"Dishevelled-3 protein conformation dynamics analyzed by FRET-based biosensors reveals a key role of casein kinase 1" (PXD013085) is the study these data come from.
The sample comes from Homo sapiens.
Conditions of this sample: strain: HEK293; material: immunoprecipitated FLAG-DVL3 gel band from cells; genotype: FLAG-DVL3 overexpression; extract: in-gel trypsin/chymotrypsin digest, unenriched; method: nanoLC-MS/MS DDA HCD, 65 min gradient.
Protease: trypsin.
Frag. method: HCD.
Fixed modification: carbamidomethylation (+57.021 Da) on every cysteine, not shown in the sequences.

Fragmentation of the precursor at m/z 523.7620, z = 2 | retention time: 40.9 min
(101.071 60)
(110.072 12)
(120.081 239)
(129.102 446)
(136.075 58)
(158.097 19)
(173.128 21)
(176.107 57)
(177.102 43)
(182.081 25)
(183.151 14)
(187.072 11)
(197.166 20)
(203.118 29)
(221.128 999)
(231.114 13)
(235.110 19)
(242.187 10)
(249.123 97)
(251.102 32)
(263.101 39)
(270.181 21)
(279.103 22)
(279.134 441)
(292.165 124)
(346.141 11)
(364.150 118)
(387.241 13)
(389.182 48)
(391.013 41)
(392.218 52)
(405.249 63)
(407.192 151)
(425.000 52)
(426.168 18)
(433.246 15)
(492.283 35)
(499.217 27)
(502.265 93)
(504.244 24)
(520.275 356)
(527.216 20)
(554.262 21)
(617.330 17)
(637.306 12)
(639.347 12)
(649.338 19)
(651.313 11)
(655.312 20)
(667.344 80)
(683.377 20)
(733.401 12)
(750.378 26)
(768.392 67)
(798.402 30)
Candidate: TFDYKIPY
Assignment confidence: 99%
Mods: none; Chemical formula: C52H71N9O14; Monoisotopic mass: 1045.5120 Da; Share of listed intensity explained: 70%; Bond coverage: 6 of 7; From protein: FACT complex subunit SSRP1 (SSRP1, Q08945); Observed mass: 1045.509 Da
Peak assignments:
m/z 221.128: a2
m/z 279.134: y2
m/z 520.275: int. DYKI
m/z 120.081: imm F
m/z 407.192: int. DYK
m/z 292.165: int. YK
m/z 364.150: b3
m/z 249.123: b2
m/z 768.392: b6
m/z 405.249: int. YKI
m/z 136.075: imm Y
m/z 392.218: y3
m/z 263.101: int. FD
m/z 798.402: y6
m/z 499.217: a4
m/z 750.378: b6-H2O
m/z 182.081: y1
m/z 554.262: int. FDYK
m/z 527.216: b4
m/z 683.377: y5
m/z 655.312: b5
m/z 235.110: int. FD-CO
m/z 426.168: int. FDY
m/z 231.114: b2-H2O
m/z 346.141: b3-H2O
m/z 242.187: int. KI